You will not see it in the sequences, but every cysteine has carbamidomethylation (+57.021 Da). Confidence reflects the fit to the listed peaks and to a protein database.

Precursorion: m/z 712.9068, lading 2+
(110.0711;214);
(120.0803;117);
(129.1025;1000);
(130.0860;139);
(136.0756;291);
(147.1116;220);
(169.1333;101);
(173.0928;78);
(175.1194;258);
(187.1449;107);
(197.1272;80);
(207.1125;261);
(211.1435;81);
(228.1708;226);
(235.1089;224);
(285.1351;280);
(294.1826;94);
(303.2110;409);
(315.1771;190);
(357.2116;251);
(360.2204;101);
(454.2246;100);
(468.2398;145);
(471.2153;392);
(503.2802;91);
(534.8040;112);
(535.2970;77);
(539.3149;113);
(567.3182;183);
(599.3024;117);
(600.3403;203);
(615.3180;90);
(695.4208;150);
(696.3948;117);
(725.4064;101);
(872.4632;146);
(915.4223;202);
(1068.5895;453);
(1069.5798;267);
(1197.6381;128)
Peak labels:
  175.1194 y1
  303.2110 y2
  725.4064 y6
  872.4632 y7
  1068.5895 y9
  534.8040 y9^2
  1197.6381 y10
  228.1708 b2
  357.2116 b3
  211.1435 b2-17
  110.0711 H immonium
  120.0803 F immonium
Leading candidate: VKEPVFGLHDKR
Match confidence: firm
Monoisotopic mass: 1423.7936 Da
Bond coverage: 6 of 11
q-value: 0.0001
Precursor neutral mass: 1423.799 Da

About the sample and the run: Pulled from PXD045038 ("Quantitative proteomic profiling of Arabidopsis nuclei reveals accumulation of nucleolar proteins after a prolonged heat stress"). This one is from Arabidopsis thaliana. Recorded for this sample: strain: Col-0; material: seedling nuclei; time: 15-day-old seedlings; medium: MS medium with 1% sucrose; extract: nuclear protein extract. The sample was digested using trypsin. MS/MS acquired on Q Exactive Plus.